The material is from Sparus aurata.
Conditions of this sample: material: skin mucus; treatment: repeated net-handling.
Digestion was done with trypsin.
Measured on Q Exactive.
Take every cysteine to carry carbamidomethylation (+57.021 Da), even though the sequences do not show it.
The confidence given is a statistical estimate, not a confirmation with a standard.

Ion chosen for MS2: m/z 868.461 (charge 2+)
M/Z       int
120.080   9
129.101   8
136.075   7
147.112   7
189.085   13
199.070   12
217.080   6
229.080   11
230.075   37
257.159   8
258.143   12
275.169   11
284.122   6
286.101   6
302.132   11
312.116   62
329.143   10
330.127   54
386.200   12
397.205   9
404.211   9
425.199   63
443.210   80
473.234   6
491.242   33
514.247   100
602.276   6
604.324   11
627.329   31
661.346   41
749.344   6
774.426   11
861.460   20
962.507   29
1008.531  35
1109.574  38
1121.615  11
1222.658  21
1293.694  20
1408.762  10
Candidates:
#1 (+42.01)-ADTLALFTSIGLSEQK - almost certain, 99%
Mods: acetylation on the N-terminus; Theoretical neutral mass: 1734.9040 Da; Matched intensity: 84%; Backbone bonds with an ion: 14 of 15; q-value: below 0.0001; Protein's organism: Sparus aurata; Residues whose order the peaks leave open: A1-D2
Explained peaks: 147.112 -> y1 | 275.169 -> y2 | 404.211 -> y3 | 491.242 -> y4 | 604.324 -> y5 | 661.346 -> y6 | 774.426 -> y7 | 861.460 -> y8 | 962.507 -> y9 | 1109.574 -> y10 | 1222.658 -> y11 | 1293.694 -> y12 | 229.080 -> b2 | 330.127 -> b3 | 443.210 -> b4 | 514.247 -> b5 | 627.329 -> b6 | 129.101 -> y1-H2O | 257.159 -> y2-H2O | 258.143 -> y2-NH3 | 386.200 -> y3-H2O | 473.234 -> y4-H2O | 312.116 -> b3-H2O | 425.199 -> b4-H2O | 302.132 -> a3 | 189.085 -> TS internal | 199.070 -> DT-H2O internal | 217.080 -> DT internal | 120.080 -> imm(F)